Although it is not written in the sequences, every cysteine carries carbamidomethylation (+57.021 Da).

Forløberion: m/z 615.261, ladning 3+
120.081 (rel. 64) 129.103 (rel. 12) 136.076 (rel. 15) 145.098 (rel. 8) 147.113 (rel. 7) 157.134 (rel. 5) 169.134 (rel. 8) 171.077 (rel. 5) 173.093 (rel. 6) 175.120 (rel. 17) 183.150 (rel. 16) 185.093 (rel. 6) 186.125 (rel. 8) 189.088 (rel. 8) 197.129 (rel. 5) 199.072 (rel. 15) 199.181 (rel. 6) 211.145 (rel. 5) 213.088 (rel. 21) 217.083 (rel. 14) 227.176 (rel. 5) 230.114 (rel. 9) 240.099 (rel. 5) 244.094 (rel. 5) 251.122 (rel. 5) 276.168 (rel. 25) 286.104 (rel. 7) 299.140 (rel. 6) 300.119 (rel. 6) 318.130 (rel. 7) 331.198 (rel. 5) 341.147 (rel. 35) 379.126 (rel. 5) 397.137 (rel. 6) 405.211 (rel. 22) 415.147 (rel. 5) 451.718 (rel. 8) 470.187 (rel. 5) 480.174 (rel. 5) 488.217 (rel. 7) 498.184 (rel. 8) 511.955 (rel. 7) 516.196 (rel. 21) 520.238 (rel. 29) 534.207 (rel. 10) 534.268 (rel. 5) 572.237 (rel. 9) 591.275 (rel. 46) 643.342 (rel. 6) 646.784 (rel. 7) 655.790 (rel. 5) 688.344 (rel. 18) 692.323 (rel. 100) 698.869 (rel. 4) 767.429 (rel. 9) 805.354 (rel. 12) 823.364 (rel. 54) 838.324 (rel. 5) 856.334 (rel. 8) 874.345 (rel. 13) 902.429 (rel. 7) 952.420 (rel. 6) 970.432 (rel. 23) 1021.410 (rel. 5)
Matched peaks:
120.081,immonium F
145.098,TA-CO internal
173.093,TA internal
175.120,y1
185.093,PD-CO internal
189.088,a2
199.072,b2-H2O
213.088,PD internal
217.083,b2
244.094,DQ internal
276.168,y2
286.104,b3-H2O
300.119,SET-H2O internal
318.130,SET internal
341.147,PDQ internal
405.211,y3
415.147,b4-H2O
488.217,PDQF internal
516.196,b5-H2O
520.238,y4
534.207,b5
591.275,y5
646.784,y11-H2O^2
655.790,y11^2
692.323,y6
805.354,y7-H2O
823.364,y7
856.334,b8-H2O
874.345,b8
952.420,y8-H2O
970.432,y8
1021.410,b9
Likeliest peptide: ESSETPDQFMTADETR (99%)
Modified residues: none
Backbone bonds with an ion: 10 of 15
From protein: CD44 antigen (CD44, P16070)
Taxon: Homo sapiens

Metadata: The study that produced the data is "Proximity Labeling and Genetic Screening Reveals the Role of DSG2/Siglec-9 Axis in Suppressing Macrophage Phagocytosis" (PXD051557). Origin (species): Homo sapiens. Sample details: strain: A375 melanoma cell line; material: cells; extract: streptavidin enrichment of biotinylated proteins. Proteins were subjected to digestion with trypsin. The peptide ions were fragmented by HCD; the mass spectrometer was Q Exactive.